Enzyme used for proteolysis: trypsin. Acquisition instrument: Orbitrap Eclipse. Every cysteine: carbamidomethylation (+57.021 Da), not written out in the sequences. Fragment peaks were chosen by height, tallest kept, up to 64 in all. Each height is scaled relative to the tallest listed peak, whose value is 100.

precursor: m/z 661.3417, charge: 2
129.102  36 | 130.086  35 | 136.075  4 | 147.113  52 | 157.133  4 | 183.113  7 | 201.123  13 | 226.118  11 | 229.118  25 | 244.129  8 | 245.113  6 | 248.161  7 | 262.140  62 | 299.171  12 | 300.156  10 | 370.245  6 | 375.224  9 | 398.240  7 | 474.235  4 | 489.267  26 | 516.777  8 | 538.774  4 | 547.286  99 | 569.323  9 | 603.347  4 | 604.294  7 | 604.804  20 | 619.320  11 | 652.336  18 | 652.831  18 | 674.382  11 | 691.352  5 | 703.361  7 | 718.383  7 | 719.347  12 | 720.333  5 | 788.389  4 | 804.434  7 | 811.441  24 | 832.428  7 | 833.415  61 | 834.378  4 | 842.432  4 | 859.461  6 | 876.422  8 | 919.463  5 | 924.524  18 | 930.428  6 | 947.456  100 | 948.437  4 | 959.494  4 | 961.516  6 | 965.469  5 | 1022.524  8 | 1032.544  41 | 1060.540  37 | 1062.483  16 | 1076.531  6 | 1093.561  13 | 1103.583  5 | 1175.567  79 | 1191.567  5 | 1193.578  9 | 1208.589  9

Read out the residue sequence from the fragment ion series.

For precursor m/z 661.3417 and charge 2+: neutral mass 1320.669 Da.

y ions in order from the C-terminus, measured from water plus a proton (19.018):
y1 147.113: +128.095 = K
y2 262.140: +115.027 = D
y3 375.224: +113.084 = L/I
y4 489.267: +114.043 = N
y5 604.294: +115.027 = D
y6 703.361: +99.067 = V
y7 859.461: +156.100 = R
y8 1022.524: +163.063 = Y
y9 1093.561: +71.037 = A
y10 1208.589: +115.028 = D
The gap from the last y ion to the whole peptide (MH+) is 113.09, which corresponds to L/I

Take a proton (1.007) as the start and read the b series from the N-terminus:
b2 229.118: +228.111 = a gap consistent with D + L/I, or E + V, or M + P
b3 300.156: +71.038 = A
b5 619.320: +319.164 = a gap consistent with R + Y
b6 718.383: +99.063 = V
b7 833.415: +115.032 = D
b8 947.456: +114.041 = N
b9 1060.540: +113.084 = L/I
b10 1175.567: +115.027 = D
Whole peptide (MH+, less water) minus the last b ion: 128.10 = K

The spectrum is assigned to LDAYRVDNLDK, calculated mass 1320.667 Da. Note that the steps do not separate L from I.

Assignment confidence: 0.99
Peak identities: y1-H2O at 129.10, y1-NH3 at 130.09, imm(Y) at 136.08, y1 at 147.11, a2 at 201.12, b2 at 229.12, y2-H2O at 244.13, y2-NH3 at 245.11, y2 at 262.14, b3 at 300.16, y3 at 375.22, b8^2 at 474.24, y4 at 489.27, y9-NH3^2 at 538.77, y9^2 at 547.29, y5 at 604.29, y10^2 at 604.80, b5 at 619.32, precursor-H2O^2 at 652.34, precursor-NH3^2 at 652.83, y6 at 703.36, b6 at 718.38, b7 at 833.42, y7-NH3 at 842.43, y7 at 859.46, a8 at 919.46, b8-NH3 at 930.43, b8 at 947.46, y8 at 1022.52, a9 at 1032.54, b9 at 1060.54, y9-NH3 at 1076.53, y9 at 1093.56, b10 at 1175.57, y10-NH3 at 1191.57, y10 at 1208.59
Another precursor seems to contribute: LANVLHANQLTK, 2+, precursor 661.38. Ions: y2 at 248.16, b3 at 299.17, b4 at 398.24, y5 at 603.35, y6 at 674.38, y7 at 811.44, y8 at 924.52, b9 at 961.52